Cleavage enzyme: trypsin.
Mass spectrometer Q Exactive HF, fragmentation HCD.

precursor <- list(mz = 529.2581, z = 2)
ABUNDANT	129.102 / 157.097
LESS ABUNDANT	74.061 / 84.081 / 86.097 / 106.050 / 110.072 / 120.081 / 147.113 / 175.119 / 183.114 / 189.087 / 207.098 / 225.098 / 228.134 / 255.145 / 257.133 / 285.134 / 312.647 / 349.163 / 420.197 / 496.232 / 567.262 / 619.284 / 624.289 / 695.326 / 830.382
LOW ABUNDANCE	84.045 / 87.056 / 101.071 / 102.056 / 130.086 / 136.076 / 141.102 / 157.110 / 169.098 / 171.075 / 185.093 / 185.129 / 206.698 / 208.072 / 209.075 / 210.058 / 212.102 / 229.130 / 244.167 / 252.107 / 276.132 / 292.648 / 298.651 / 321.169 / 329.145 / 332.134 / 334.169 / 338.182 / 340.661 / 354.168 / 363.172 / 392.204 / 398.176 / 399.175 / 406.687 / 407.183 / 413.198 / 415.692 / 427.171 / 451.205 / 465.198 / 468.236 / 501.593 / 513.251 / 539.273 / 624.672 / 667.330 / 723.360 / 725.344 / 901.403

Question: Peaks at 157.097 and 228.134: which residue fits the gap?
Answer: The residue mass of alanine (A) is 71.037, which matches the gap of 71.037.

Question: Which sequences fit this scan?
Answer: GVAPNHFQTS, 98%

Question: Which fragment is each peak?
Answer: 74.061 (immonium T), 84.045 (immonium Q-NH3), 87.056 (immonium N), 101.071 (immonium Q), 106.050 (y1), 110.072 (immonium H), 120.081 (immonium F), 129.102 (a2), 141.102 (internal AP-CO), 157.097 (b2), 169.098 (internal AP), 189.087 (y2-H2O), 207.098 (y2), 212.102 (internal PN), 228.134 (b3), 252.107 (internal NH), 285.134 (internal HF), 349.163 (internal PNH), 399.175 (internal NHF), 406.687 (y7-H2O^2), 407.183 (y7-NH3^2), 415.692 (y7^2), 420.197 (internal APNH), 451.205 (y8^2), 465.198 (y4-NH3), 496.232 (internal PNHF), 619.284 (y5), 624.289 (internal PNHFQ), 723.360 (b7), 830.382 (y7), 901.403 (y8)